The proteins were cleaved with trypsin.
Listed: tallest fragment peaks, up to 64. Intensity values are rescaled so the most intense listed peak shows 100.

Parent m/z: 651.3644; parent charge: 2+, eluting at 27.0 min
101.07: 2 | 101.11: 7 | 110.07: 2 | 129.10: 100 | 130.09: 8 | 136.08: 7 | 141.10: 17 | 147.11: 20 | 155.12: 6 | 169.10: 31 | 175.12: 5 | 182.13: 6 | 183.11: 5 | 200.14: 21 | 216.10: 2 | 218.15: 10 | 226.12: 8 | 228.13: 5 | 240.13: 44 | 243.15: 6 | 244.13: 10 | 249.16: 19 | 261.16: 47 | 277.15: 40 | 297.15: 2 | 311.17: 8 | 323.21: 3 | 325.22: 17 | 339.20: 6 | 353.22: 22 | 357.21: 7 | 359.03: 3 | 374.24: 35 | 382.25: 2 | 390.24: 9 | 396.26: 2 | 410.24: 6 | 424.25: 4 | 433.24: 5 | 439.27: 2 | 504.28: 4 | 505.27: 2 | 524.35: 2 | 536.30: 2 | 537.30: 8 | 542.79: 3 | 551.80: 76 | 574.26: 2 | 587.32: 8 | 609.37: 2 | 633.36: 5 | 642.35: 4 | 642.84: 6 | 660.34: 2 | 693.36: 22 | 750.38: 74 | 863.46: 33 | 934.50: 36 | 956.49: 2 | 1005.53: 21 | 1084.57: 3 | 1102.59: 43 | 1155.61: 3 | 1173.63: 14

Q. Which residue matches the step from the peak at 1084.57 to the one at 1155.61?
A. For a gap of 71.04, the match is alanine (A), with residue mass 71.04.

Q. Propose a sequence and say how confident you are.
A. KAPAAIGPYSQAK
Conf.: 99%

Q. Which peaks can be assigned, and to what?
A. 147.11 [y(1)], 218.15 [y(2)], 433.24 [y(4)], 693.36 [y(6)], 750.38 [y(7)], 863.46 [y(8)], 934.50 [y(9)], 1005.53 [y(10)], 1102.59 [y(11)], 551.80 [y(11)++], 1173.63 [y(12)], 587.32 [y(12)++], 200.14 [b(2)], 439.27 [b(5)], 609.37 [b(7)], 1084.57 [b(11)], 542.79 [b(11)++], 1155.61 [b(12)], 129.10 [y(1)-H2O], 130.09 [y(1)-NH3], 182.13 [b(2)-H2O], 183.11 [b(2)-NH3], 101.11 [a(1)], 642.35 [precursor-H2O++], 642.84 [precursor-NH3++], 141.10 [int(AP-CO)], 169.10 [int(AP)], 216.10 [int(SQ)], 240.13 [int(APA)], 311.17 [int(APAA)], 339.20 [int(AIGP)], 353.22 [int(PAAI)], 410.24 [int(PAAIG)], 101.07 [immonium Q], 136.08 [immonium Y]

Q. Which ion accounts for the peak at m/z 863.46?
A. m/z 863.46: y(8), the last 8 residues (IGPYSQAK), charge 1+.